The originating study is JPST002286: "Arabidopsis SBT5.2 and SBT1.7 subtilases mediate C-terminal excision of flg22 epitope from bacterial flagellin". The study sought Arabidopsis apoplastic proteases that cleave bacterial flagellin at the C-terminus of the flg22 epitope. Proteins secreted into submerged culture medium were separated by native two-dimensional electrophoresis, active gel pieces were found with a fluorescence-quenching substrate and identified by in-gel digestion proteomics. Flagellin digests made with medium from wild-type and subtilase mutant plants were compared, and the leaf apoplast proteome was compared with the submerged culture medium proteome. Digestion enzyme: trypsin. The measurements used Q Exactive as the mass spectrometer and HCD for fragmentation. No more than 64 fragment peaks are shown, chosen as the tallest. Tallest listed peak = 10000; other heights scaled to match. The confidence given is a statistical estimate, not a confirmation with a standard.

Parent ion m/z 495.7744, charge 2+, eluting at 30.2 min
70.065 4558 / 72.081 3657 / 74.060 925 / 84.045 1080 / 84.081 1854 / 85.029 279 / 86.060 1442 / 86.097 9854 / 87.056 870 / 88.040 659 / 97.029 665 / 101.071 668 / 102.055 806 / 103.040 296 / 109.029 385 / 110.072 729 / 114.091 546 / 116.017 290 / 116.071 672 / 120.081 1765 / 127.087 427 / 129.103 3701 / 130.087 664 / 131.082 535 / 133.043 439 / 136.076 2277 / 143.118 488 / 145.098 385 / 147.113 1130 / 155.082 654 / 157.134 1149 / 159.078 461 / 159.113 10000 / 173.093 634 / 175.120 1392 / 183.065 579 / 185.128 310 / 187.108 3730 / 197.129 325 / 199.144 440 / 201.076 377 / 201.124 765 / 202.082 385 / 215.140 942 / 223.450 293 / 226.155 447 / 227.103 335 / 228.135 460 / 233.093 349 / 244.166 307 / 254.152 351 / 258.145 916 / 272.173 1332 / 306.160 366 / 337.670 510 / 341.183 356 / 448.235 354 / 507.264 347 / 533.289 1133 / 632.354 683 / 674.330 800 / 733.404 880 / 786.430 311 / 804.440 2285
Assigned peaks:
159.113 a2
86.097 immonium L/I
187.108 b2
72.081 immonium V
804.440 y7
175.120 y1
533.289 y4
74.060 immonium T
258.145 b3
733.404 y6
87.056 immonium N
201.124 internal TV
632.354 y5
155.082 internal AT-H2O
173.093 internal AT
228.135 internal NI
145.098 internal AT-CO
306.160 y2
341.183 b4-H2O
786.430 y7-H2O
Proposed peptides:
- SVATVNIMR - 99%
Modified residues: none | Elemental formula: C41H75N13O13S | Theoretical neutral mass: 989.5328 Da | Explained intensity: 52% | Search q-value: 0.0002 | Stretches of unproven order: S1-V2, N6-I7